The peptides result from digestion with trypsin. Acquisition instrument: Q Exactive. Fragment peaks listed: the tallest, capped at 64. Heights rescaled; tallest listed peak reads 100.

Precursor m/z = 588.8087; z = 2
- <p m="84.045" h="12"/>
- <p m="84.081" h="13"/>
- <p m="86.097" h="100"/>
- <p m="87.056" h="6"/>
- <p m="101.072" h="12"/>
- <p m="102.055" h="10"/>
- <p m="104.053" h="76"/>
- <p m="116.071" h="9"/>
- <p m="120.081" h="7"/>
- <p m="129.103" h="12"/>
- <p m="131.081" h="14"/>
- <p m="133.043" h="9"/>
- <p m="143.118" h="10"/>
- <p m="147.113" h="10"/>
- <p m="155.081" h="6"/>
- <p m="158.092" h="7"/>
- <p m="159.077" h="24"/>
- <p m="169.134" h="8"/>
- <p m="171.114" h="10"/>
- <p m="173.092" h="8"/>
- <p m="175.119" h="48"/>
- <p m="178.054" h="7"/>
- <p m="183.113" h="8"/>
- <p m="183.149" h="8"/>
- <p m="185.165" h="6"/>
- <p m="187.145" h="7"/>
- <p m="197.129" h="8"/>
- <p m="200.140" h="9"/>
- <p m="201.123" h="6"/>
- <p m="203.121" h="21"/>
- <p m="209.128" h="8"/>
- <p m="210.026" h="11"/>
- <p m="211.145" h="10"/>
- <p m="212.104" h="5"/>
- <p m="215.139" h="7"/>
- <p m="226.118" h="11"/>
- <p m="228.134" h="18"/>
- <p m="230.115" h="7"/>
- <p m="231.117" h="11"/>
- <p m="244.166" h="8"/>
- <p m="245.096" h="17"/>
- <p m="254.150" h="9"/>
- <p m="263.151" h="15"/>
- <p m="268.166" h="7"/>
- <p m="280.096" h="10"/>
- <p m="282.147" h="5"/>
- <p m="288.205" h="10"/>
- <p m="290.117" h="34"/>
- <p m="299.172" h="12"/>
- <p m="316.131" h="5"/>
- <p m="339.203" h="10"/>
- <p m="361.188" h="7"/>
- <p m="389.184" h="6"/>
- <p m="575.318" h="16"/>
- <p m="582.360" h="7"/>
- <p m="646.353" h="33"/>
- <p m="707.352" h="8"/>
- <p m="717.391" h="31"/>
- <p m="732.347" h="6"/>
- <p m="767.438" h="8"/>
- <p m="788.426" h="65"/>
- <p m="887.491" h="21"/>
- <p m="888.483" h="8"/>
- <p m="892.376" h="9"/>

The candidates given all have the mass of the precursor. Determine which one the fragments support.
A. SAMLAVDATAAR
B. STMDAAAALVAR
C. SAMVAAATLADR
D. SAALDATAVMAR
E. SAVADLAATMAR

C, peptide SAMVAAATLADR.

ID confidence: near certain, 99%
Fragment matches: 86.097 (imm(L/I)), 104.053 (imm(M)), 788.426 (y8), 175.119 (y1), 290.117 (b3), 646.353 (y6), 717.391 (y7), 159.077 (b2), 203.121 (internal MV-CO), 887.491 (y9), 575.318 (y5), 131.081 (a2), 231.117 (internal MV), 143.118 (internal VA-CO), 171.114 (internal VA), 173.092 (internal AT), 197.129 (internal TL-H2O), 158.092 (y1-NH3), 215.139 (internal TL), 187.145 (internal TL-CO), 361.188 (y3), 389.184 (b4), 155.081 (internal AT-H2O)